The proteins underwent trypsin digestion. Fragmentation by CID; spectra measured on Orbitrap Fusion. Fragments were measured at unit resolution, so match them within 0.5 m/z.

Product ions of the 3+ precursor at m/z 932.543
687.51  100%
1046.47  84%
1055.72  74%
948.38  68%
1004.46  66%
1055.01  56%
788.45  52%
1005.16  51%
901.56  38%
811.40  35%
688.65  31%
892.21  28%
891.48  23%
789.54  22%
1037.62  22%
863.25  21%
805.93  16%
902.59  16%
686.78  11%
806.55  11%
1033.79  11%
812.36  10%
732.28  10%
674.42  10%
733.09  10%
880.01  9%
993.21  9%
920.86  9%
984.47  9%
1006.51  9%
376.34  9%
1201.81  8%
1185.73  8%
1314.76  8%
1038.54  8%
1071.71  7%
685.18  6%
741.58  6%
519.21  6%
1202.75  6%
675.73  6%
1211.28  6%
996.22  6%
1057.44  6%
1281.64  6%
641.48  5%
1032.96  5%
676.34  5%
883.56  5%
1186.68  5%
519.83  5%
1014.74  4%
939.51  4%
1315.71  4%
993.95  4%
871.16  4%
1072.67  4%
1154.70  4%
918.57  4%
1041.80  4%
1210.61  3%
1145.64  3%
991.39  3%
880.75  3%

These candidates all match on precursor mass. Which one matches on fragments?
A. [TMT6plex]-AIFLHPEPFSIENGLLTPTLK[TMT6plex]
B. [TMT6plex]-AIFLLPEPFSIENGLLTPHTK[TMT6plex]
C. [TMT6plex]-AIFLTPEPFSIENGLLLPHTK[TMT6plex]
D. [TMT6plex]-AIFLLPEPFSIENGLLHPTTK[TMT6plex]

[TMT6plex]-AIFLHPEPFSIENGLLTPTLK[TMT6plex], choice A. In terms of matched b and y ions, the counts are 25 for A, 8 for B, 5 for C and 9 for D.

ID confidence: 0.99
Explained peaks: y4 at 687.51, b15(2+) at 948.38, b16(2+) at 1004.46, b17(2+) at 1055.01, y5 at 788.45, y6 at 901.56, b5 at 811.40, y4 isotope at 688.65, b14(2+) at 891.48, y5 isotope at 789.54, b7 at 1037.62, b13(2+) at 863.25, b12(2+) at 805.93, y6 isotope at 902.59, b5 isotope at 812.36, b4 at 674.42, y14(2+) at 880.01, y16(2+) at 993.21, y1 at 376.34, b20-18(2+) at 1201.81, y9 at 1185.73, y10 at 1314.76, b7 isotope at 1038.54, y8 at 1071.71, b11(2+) at 741.58, b9 at 1281.64, b9(2+) at 641.48, y6-18 at 883.56, y9 isotope at 1186.68, y7 at 1014.74, y10 isotope at 1315.71, y8 isotope at 1072.67, b20(2+) at 1210.61